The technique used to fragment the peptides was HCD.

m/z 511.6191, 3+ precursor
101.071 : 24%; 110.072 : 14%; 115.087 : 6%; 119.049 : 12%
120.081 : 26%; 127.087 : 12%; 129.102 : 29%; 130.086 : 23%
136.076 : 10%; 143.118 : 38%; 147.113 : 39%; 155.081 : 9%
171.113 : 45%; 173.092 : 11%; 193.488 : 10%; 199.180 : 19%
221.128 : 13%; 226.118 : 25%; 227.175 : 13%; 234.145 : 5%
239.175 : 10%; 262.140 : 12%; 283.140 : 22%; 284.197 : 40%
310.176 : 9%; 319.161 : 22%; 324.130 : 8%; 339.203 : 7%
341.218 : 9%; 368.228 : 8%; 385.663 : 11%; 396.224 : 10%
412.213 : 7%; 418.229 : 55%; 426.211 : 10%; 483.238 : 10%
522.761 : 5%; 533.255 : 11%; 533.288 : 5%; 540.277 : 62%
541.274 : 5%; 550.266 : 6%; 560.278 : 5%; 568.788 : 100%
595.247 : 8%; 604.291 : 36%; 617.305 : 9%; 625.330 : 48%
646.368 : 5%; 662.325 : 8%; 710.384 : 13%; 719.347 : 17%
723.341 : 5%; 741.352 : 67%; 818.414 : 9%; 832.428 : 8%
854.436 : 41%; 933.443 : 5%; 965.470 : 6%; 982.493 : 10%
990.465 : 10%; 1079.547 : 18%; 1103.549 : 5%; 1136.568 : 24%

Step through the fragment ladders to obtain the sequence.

Precursor at m/z 511.6191 and 3+, hence neutral mass 1531.835 Da.

Beginning at water plus a proton (19.018), read the y ions from the C-terminus:
y1 147.113: +128.095 = K
y2 262.140: +115.027 = D
y3 319.161: +57.021 = G
y4 418.229: +99.068 = V
y5 533.255: +115.026 = D
y6 604.291: +71.036 = A
y7 741.352: +137.061 = H
y8 854.436: +113.084 = L/I
y9 982.493: +128.057 = Q
y10 1079.547: +97.054 = P
y11 1136.568: +57.021 = G
Spacing between the final y ion and MH+: 396.27 = a gap, left open

b series, N-terminal end first, starting from the mass of a proton (1.007):
b2 171.113: +170.106 = possibly A + V, or G + L/I (order not shown)
b3 284.197: +113.084 = L/I

Across the two ladders, b 284.197 to the complement of y 1136.568: 113.09 = L/I

Putting the steps together: [gap 170.106]LLGPQLHADVGDK. This is not a full sequence. Any L could be I.

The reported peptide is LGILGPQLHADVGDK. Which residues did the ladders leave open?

- LG: calculated 170.106, observed 170.106
Total: 1531.836 Da calculated, 1531.835 Da from the precursor.

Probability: 99%
Assigned peaks: 147.113 is y_1; 262.140 is y_2; 319.161 is y_3; 418.229 is y_4; 533.255 is y_5; 604.291 is y_6; 741.352 is y_7; 854.436 is y_8; 982.493 is y_9; 1079.547 is y_10; 540.277 is y_10^2+; 1136.568 is y_11; 568.788 is y_11^2+; 625.330 is y_12^2+; 710.384 is y_14^2+; 171.113 is b_2; 284.197 is b_3; 129.102 is y_1-18; 130.086 is y_1-17; 723.341 is y_7-18; 965.470 is y_9-17; 483.238 is y_9-17^2+; 560.278 is y_11-17^2+; 143.118 is a_2; 127.087 is int GP-28; 155.081 is int GP; 199.180 is int IL-28; 226.118 is int PQ; 227.175 is int IL; 283.140 is int GPQ; 324.130 is int HAD; 339.203 is int PQL; 341.218 is int GILG; 396.224 is int LGPQ; 662.325 is int PQLHAD; 101.071 is immonium Q; 110.072 is immonium H